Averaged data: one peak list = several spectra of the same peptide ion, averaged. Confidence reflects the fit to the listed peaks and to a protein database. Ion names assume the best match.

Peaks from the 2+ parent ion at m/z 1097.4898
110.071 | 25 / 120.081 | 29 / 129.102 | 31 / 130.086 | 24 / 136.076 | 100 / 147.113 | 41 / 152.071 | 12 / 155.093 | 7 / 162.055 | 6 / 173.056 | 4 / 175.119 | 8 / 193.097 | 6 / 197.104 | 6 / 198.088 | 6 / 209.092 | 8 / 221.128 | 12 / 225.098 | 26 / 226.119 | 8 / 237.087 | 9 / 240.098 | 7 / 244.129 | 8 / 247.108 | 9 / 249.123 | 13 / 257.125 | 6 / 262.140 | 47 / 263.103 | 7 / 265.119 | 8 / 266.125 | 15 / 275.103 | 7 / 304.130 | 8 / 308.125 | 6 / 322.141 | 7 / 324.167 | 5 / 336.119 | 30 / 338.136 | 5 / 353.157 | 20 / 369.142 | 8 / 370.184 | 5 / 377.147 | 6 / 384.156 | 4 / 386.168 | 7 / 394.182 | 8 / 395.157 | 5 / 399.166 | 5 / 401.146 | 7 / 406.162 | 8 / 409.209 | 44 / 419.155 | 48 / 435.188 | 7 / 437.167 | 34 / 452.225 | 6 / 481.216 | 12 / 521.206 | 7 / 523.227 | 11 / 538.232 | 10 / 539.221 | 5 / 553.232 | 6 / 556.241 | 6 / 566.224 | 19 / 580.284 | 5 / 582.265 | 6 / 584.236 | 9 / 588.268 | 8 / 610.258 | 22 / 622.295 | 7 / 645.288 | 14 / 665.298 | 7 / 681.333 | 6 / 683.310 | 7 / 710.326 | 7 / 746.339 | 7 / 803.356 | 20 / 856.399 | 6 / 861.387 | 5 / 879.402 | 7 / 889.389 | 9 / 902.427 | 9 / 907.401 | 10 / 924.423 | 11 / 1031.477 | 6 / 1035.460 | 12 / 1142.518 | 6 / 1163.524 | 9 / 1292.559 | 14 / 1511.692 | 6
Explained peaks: 110.071 (imm(H)); 120.081 (imm(F)); 129.102 (y(1)-H2O); 130.086 (y(1)-NH3); 136.076 (imm(Y)); 147.113 (y(1)); 173.056 (b(2)); 197.104 (int SH-CO); 209.092 (int GY(+15.99)-CO); 221.128 (int TF-CO); 225.098 (int SH); 237.087 (int GY(+15.99)); 244.129 (y(2)-H2O); 247.108 (int YT-H2O); 249.123 (int TF); 257.125 (int QQ); 262.140 (y(2)); 263.103 (int FD); 265.119 (int YT); 266.125 (int HQ); 304.130 (int GYT-H2O); 308.125 (a(3)); 322.141 (int GYT); 324.167 (int VSH); 336.119 (b(3)); 338.136 (int TGY(+15.99)); 353.157 (int SHQ); 384.156 (int GY(+15.99)F); 386.168 (int QQE); 394.182 (int HQQ); 395.157 (int GTGY(+15.99)); 409.209 (y(3)); 419.155 (b(4)-H2O); 437.167 (b(4)); 452.225 (int VSHQ); 481.216 (int SHQQ); 523.227 (int HQQE); 556.241 (a(5)); 566.224 (b(5)-H2O); 582.265 (b(10) 2+); 584.236 (b(5)); 588.268 (y(4)); 645.288 (y(5)); 665.298 (b(6)-H2O); 683.310 (b(6)); 746.339 (y(6)); 803.356 (y(7)); 879.402 (y(15) 2+); 889.389 (b(8)-H2O); 902.427 (y(8)); 907.401 (b(8)); 1031.477 (y(9)); 1035.460 (b(9)); 1142.518 (y(10)-NH3); 1163.524 (b(10)); 1292.559 (b(11)); 1511.692 (y(13))
Top candidate: DGYTFVSHQQEVGTGY(+15.99)FDK, 0.99
Modifications: oxidation on Y16; Share of listed intensity explained: 81%; Bonds covered: 16 of 18; From protein: Isocitrate lyase (aceA, P0A9G6); Position in protein: 392-410; Order not shown by the fragments: D1-G2, S7-H8

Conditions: Biological source: Escherichia coli. Fragmentation = HCD.